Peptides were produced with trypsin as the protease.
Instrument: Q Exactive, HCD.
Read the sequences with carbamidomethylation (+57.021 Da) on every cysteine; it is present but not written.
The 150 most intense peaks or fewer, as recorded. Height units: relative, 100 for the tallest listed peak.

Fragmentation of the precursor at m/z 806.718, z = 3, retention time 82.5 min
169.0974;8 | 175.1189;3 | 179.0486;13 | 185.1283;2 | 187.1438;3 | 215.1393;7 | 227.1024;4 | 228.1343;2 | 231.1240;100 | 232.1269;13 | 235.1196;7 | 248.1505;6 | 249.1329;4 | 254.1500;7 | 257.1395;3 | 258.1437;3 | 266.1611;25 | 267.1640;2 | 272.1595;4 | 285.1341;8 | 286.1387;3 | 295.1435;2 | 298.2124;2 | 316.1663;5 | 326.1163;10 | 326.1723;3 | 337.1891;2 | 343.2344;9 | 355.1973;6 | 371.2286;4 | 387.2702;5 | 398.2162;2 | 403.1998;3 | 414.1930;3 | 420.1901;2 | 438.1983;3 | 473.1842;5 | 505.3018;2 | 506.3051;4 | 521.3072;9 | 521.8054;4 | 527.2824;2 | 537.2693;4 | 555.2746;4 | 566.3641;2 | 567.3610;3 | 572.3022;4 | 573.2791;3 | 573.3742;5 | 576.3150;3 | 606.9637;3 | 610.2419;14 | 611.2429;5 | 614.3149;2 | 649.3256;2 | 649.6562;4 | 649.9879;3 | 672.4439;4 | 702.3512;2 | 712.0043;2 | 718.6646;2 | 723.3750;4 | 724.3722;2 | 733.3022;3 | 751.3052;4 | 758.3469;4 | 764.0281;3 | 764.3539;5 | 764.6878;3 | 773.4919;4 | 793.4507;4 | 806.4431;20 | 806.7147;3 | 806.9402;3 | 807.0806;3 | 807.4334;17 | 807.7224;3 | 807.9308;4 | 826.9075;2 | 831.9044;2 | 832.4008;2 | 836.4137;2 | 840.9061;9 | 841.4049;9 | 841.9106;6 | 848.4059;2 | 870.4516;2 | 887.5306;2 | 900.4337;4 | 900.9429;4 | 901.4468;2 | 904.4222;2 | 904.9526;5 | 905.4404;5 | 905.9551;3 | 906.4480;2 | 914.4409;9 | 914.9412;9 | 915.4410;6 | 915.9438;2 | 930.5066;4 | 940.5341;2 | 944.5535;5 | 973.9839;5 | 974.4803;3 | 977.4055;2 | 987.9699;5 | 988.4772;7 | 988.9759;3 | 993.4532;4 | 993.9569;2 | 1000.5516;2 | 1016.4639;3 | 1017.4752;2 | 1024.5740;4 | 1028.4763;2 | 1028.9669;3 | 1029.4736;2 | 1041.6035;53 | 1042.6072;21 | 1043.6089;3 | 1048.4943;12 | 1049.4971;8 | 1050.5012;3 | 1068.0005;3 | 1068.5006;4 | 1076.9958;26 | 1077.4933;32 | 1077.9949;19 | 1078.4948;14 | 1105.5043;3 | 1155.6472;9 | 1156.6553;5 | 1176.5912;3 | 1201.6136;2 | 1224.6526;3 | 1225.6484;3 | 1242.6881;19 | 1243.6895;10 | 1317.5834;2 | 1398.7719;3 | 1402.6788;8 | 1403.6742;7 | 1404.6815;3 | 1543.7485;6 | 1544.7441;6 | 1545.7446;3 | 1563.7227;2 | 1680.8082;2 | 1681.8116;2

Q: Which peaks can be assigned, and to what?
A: y1 +C = 179.0486; y2 +F = 326.1163; y3 +F = 473.1842; y4 +H = 610.2419; y6 +II = 836.4137; y8 +PD = 1048.4943; y9 +K = 1176.5912; y11 +PE = 1402.6788; y17 2+ = 1028.4763; y18 2+ +P = 1076.9958; b2 +KH = 266.1611; b9 = 1016.4639; b15 2+ = 848.4059; b16 2+ +I = 904.9526; y18-H2O 2+ = 1068.0005; b2-H2O = 248.1505; b2-NH3 = 249.1329; parent 3+ = 806.7147; PAF internal = 316.1663; PDI internal = 326.1723; PEK-H2O internal = 337.1891; PEK internal = 355.1973; IHF internal = 398.2162; PAFS internal = 403.1998; PDIIH internal = 576.3150; b2 M+1 = 267.1640; y4 M+1 = 611.2429; b9 M+1 = 1017.4752; y8 M+1 = 1049.4971; y8 M+2 = 1050.5012; y18-H2O 2+ M+1 = 1068.5006; y18 2+ M+1 = 1077.4933; y18 2+ M+2 = 1077.9949; y18 2+ M+3 = 1078.4948; y11 M+1 = 1403.6742; y11 M+2 = 1404.6815

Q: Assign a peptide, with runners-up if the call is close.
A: KHPAFSSTCPEKPDIIHFFC
Posterior probability: 0.99

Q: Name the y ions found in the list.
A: y1, y2, y3, y4, y6, y8, y9, y11, y17 and y18.

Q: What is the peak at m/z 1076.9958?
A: m/z: 1076.9958 | Ion: y18 2+ | Description: the last 18 residues (PAFSSTCPEKPDIIHFFC), charge 2+